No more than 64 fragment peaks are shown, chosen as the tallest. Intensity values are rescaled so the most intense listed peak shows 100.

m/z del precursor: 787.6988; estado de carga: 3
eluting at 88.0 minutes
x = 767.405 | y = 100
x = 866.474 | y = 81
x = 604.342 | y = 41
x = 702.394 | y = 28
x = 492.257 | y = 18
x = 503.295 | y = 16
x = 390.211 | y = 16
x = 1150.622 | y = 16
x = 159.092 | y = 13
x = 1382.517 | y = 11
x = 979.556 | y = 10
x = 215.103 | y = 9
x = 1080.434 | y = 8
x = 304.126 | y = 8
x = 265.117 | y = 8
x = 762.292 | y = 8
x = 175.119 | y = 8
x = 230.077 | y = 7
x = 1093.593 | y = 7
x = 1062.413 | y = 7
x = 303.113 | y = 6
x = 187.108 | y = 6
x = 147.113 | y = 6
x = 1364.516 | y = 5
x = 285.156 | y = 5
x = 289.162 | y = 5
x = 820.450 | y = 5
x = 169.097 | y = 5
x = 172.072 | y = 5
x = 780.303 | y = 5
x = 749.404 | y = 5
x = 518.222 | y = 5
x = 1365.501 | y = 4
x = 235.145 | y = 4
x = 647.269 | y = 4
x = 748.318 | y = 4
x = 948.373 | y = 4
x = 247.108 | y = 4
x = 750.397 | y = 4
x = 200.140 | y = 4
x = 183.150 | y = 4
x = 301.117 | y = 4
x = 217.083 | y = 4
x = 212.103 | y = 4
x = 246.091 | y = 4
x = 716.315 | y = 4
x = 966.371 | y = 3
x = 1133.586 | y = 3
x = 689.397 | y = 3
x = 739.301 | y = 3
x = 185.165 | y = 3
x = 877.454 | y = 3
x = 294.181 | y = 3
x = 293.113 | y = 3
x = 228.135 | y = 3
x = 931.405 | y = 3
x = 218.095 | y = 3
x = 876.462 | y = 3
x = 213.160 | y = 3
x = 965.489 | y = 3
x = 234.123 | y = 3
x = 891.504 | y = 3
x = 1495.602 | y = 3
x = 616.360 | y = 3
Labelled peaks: W immonium = 159.092; internal GN = 172.072; y1 = 175.119; internal IV-CO = 185.165; internal NI-CO = 200.140; internal IV = 213.160; internal NM-CO = 218.095; internal NI = 228.135; internal NM = 246.091; a2 = 265.117; internal GNI = 285.156; y2 = 289.162; b2 = 293.113; internal NMG = 303.113; y3 = 390.211; y4 = 503.295; b4-H2O = 518.222; y5 = 604.342; b5-H2O = 647.269; b12-H2O++ = 739.301; b12++ = 748.318; b6-H2O = 762.292; y6 = 767.405; b6 = 780.303; y7 = 866.474; b7-H2O = 948.373; y8 = 979.556; b8-H2O = 1062.413; b8 = 1080.434; y9 = 1093.593; y10-NH3 = 1133.586; y10 = 1150.622; b11-H2O = 1364.516; b11-NH3 = 1365.501; b11 = 1382.517; b12 = 1495.602
Putative peptide: EYKDEDWNMGNIVYTLTNR (prob. 99%)
Chemical formula: C103H153N27O35S
Precursor mass error: +0.1 ppm
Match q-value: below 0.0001

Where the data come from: The sample analysed here came from Bos taurus. Recorded for this sample: material: anterior pituitary; treatment: high plane of nutrition; time: 21 weeks of age. Digestion enzyme: trypsin. The fragmentation method was HCD, and the measurements were made on Q Exactive HF.